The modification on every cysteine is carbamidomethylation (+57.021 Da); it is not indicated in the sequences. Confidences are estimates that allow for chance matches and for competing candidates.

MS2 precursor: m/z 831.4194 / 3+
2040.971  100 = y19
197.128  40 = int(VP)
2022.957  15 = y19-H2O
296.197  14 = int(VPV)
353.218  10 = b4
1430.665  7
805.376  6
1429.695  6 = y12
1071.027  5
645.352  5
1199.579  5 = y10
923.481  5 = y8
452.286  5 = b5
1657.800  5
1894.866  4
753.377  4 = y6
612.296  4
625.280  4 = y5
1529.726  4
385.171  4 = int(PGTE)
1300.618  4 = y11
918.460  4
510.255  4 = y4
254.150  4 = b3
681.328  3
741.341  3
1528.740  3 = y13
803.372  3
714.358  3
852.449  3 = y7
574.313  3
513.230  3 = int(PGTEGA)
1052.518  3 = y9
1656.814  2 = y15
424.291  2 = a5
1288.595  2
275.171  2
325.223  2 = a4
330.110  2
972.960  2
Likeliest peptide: GVPVVPGTEGAVETFEAVKDFTDK
Est. probability: 90%
Modifications: none | Explained intensity: 78% | Bond coverage: 14 of 23 | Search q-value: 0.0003 | Protein: Pyruvate carboxylase (SMACR_05967, A0A8S8ZUM7) | Protein positions: 150-173 | Protein's organism: Sordaria macrospora | Cleavage: one end was not made by the enzyme

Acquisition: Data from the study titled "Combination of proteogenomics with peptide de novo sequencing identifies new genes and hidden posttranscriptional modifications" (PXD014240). The origin of the sample is Sordaria macrospora. Conditions of this sample: strain: R19027 (wild type); genotype: wild type; genome: PRJNA391581; material: mycelium; time: 7 days; medium: BMM liquid medium; method: trypsin digestion, pH 8. Proteins were cut into peptides with trypsin.